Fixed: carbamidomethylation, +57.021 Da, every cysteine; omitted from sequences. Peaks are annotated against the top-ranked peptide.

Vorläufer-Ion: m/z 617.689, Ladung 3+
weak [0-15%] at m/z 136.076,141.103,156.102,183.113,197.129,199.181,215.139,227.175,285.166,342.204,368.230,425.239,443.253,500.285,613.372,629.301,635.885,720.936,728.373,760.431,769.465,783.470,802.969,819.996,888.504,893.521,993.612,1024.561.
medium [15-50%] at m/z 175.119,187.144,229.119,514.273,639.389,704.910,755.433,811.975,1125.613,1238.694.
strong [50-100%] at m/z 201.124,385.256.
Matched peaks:
175.119,y1 +R
385.256,y3 +PL
500.285,y4 +D
613.372,y5 +L
783.470,y7 +AV
993.612,y9 +PI
639.389,y12²⁺ +GAR
704.910,y13²⁺ +M
755.433,y14²⁺ +T
811.975,y15²⁺ +L
229.119,b2 +DI
342.204,b3 +L
443.253,b4 +T
1238.694,b12
368.230,y3-NH3
802.969,y15-H2O²⁺
425.239,b4-H2O
201.124,a2
187.144,LT-CO internal
197.129,LT-H2O internal
199.181,IL-CO internal
215.139,LT internal
227.175,IL internal
285.166,GAR internal
Best candidate: DILTMGARPIAVLDPLR (99%)
Mods: none; Formula: C82H143N23O23S; Monoisotopic mass: 1850.0448 Da; Protein: Phosphoribosylformylglycinamidine synthase subunit PurL (purL, Q0RB35); Protein positions: 161-177; Species: Frankia alni; Stretches of unproven order: D1-I2, G6-R8, P9-I10, A11-V12, P15-L16

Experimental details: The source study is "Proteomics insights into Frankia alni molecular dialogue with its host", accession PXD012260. Biological source: Frankia alni ACN14a. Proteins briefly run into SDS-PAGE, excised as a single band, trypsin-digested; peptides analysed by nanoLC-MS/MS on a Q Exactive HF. Conditions of this sample: strain: ACN14a. Proteolysis: trypsin.